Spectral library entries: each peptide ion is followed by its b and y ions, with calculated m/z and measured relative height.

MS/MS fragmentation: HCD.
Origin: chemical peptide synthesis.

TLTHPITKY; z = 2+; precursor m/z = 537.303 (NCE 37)
621.361 [100] [y5]
182.081 [63] [y1]
215.139 [62] [b2]
453.246 [52] [b4]
310.176 [46] [y2]
411.224 [44] [y3]
663.382 [23] [b6]
550.298 [22] [b5]
859.467 [19] [y7]
758.420 [12] [y6]
379.713 [11] [y6++]
316.187 [10] [b3]
764.430 [10] [b7]
311.184 [6] [y5++]
524.308 [6] [y4]
892.525 [5] [b8]
430.237 [3] [y7++]
486.779 [2] [y8++]

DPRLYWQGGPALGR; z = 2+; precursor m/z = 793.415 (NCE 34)
735.902 [100] [y13++]
175.119 [2] [y1]
627.357 [2] [y7]
941.495 [2] [y9]
1217.643 [2] [y11]
755.416 [1] [y8]
1104.558 [1] [y10]

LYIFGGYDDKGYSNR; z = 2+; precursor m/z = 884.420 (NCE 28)
746.347 [100] [y13++]
277.155 [99] [b2]
689.805 [98] [y12++]
1231.534 [77] [y11]
1378.602 [68] [y12]
390.239 [34] [b3]
827.878 [30] [y14++]
616.271 [27] [y11++]
724.374 [26] [y6]
1174.512 [26] [y10]
839.401 [22] [y7]
1491.686 [21] [y13]
596.279 [18] [y5]
954.428 [16] [y8]
1117.491 [12] [y9]
376.194 [9] [y3]
587.760 [7] [y10++]
175.119 [6] [y1]
539.257 [4] [y4]
929.440 [4] [b8]
1044.467 [4] [b9]
1392.647 [4] [b12]
537.307 [3] [b4]
559.249 [3] [y9++]
594.329 [3] [b5]
289.162 [2] [y2]
651.350 [2] [b6]
814.413 [2] [b7]
1172.562 [2] [b10]
1229.584 [1] [b11]
1593.722 [1] [b14]

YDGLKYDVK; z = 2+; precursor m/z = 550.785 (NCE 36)
147.113 [100] [y1]
246.181 [99] [y2]
336.119 [75] [b3]
279.098 [59] [b2]
577.298 [57] [b5]
524.271 [51] [y4]
652.366 [45] [y5]
822.472 [42] [y7]
855.388 [39] [b7]
937.499 [36] [y8]
411.740 [24] [y7++]
361.208 [22] [y3]
469.253 [19] [y8++]
449.203 [10] [b4]
765.451 [7] [y6]
740.361 [6] [b6]
954.457 [6] [b8]
326.687 [2] [y5++]

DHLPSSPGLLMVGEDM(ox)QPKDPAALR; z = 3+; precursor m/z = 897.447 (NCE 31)
253.093 [100] [b2]
366.177 [67] [b3]
527.330 [66] [y5]
1163.083 [19] [y22++]
867.505 [14] [y8]
1027.524 [11] [y19++]
1443.690 [8] [y13]
175.119 [7] [y1]
571.803 [4] [y10++]
642.357 [4] [y6]
637.294 [3] [b6]
722.348 [3] [y13++]
837.403 [3] [y15++]
1542.758 [3] [y14]
359.240 [2] [y3]
771.883 [2] [y14++]
791.368 [2] [b8]
893.945 [2] [y16++]
904.452 [2] [b9]
1071.040 [2] [y20++]
1142.599 [2] [y10]
1148.577 [2] [b11]
1219.625 [2] [y23++]
1257.626 [2] [y11]
1673.799 [2] [y15]
1786.883 [2] [y16]
288.203 [1] [y2]
434.256 [1] [y8++]
550.262 [1] [b5]
770.452 [1] [y7]
1017.536 [1] [b10]
1114.556 [1] [y21++]
1258.612 [1] [b24++]

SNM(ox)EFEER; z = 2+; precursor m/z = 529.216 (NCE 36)
580.273 [100] [y4]
709.315 [74] [y5]
304.162 [73] [y2]
433.204 [63] [y3]
175.119 [45] [y1]
202.082 [37] [b2]
856.351 [17] [y6]
349.118 [9] [b3]
428.679 [4] [y6++]
355.161 [1] [y5++]
478.160 [1] [b4]

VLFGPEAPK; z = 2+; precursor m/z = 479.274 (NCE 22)
745.388 [100] [y7]
213.160 [63] [b2]
373.198 [25] [y7++]
598.320 [23] [y6]
429.740 [7] [y8++]
541.298 [7] [y5]
858.472 [5] [y8]
244.166 [4] [y2]
315.203 [4] [y3]
360.228 [4] [b3]
271.153 [2] [y5++]
417.250 [2] [b4]

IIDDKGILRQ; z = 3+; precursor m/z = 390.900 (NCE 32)
586.367 [100] [y5]
416.262 [26] [y3]
472.762 [16] [y8++]
357.735 [15] [y6++]
415.248 [15] [y7++]
529.346 [13] [y4]
714.462 [12] [y6]
147.076 [11] [y1]
944.516 [10] [y8]
829.489 [9] [y7]
303.178 [8] [y2]
227.175 [2] [b2]
642.346 [2] [b6]

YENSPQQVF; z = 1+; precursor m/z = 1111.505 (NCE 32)
618.325 [100] [y5]
293.113 [88] [b2]
494.188 [59] [b4]
719.299 [47] [b6]
407.156 [46] [b3]
166.086 [40] [y1]
393.213 [33] [y3]
847.358 [32] [b7]
591.241 [24] [b5]
946.427 [13] [b8]
705.357 [12] [y6]
265.155 [8] [y2]
521.272 [8] [y4]

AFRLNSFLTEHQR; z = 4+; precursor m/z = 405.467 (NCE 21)
516.607 [100] [y12+++]
392.209 [77] [y6++]
467.585 [58] [y11+++]
335.667 [28] [y5++]
509.259 [27] [y8++]
465.743 [24] [y7++]
670.327 [23] [y5]
440.236 [13] [y3]
569.279 [12] [y4]
602.341 [10] [b5]
689.373 [10] [b6]
488.298 [8] [b4]
303.178 [7] [y2]
783.411 [7] [y6]
375.214 [6] [b3]
301.674 [5] [b5++]
566.281 [5] [y9++]
219.113 [4] [b2]
220.622 [4] [y3++]
345.190 [4] [b6++]
175.119 [3] [y1]
188.111 [3] [b3++]
285.143 [3] [y4++]
310.831 [3] [y7+++]
339.842 [3] [y8+++]
261.808 [2] [y6+++]
622.823 [2] [y10++]
836.441 [2] [b7]

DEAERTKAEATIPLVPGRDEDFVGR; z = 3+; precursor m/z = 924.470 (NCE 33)
478.277 [100] [y4]
175.119 [43] [y1]
1147.549 [36] [y10]
574.278 [29] [y10++]
728.881 [29] [y13++]
245.077 [25] [b2]
722.347 [21] [y6]
871.465 [21] [y16++]
593.304 [18] [y5]
971.505 [14] [y18++]
1025.532 [14] [b19++]
316.114 [11] [b3]
601.258 [11] [b5]
935.987 [11] [y17++]
1086.076 [11] [y20++]
232.140 [7] [y2]
601.786 [7] [b11++]
623.812 [7] [y11++]
658.328 [7] [b12++]
702.305 [7] [b6]
706.854 [7] [b13++]
785.423 [7] [y14++]
835.947 [7] [y15++]
837.374 [7] [y7]
968.018 [7] [b18++]
1030.480 [7] [b9]
1035.553 [7] [y19++]
1090.053 [7] [b20++]
331.209 [4] [y3]
551.262 [4] [b10++]
830.400 [4] [b7]
1315.649 [4] [b12]

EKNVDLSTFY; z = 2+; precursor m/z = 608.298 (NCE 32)
182.081 [100] [y1]
329.150 [78] [y2]
586.283 [21] [b5]
887.447 [18] [b8]
699.367 [15] [b6]
786.399 [10] [b7]
471.256 [9] [b4]
258.145 [8] [b2]
1034.515 [8] [b9]
372.188 [7] [b3]

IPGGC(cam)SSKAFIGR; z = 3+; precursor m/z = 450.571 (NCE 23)
618.811 [100] [y12++]
570.285 [37] [y11++]
211.144 [3] [b2]
492.293 [3] [y4]
563.330 [3] [y5]
345.224 [2] [y3]
541.774 [2] [y10++]

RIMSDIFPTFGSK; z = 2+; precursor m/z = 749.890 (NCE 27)
863.444 [100] [b7]
636.335 [70] [y6]
603.292 [41] [b5]
291.166 [31] [y3]
896.488 [29] [y8]
716.376 [27] [b6]
1061.545 [26] [b9]
438.235 [24] [y4]
1208.613 [23] [b10]
234.145 [21] [y2]
1265.635 [17] [b11]
1352.667 [17] [b12]
147.113 [16] [y1]
783.404 [11] [y7]
480.752 [3] [b8++]
960.497 [3] [b8]